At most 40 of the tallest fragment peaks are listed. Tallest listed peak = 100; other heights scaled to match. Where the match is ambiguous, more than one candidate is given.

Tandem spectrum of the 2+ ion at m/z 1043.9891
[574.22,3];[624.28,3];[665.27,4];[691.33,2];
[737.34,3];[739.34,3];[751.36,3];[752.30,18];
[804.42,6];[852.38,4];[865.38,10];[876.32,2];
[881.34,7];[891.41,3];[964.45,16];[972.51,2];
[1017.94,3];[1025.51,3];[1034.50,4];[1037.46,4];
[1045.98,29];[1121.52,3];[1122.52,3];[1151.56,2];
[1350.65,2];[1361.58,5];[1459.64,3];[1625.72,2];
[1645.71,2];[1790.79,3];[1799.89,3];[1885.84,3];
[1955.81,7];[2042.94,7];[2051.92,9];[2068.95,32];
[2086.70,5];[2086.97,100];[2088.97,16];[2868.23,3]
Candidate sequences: {"LSLQDAVSQGVIDQDM[Oxidation]ATR and an aluminium ion in place of three protons (+23.958 Da), position not fixed by the fragments": "40%"}
Observed mass: 2085.964 Da
What each peak is:
737.34	y6+
751.36	b7+
1121.52	y10+
1122.52	b11+
1350.65	b13+
1645.71	y15+
2086.97	precursor+

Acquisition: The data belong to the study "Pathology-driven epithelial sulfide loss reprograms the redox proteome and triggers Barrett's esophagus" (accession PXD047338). In terms of species, the sample is from Homo sapiens. Sample conditions: material: esophageal biopsy. Peptides were generated by digestion with trypsin. Instrument of acquisition: timsTOF Pro 2.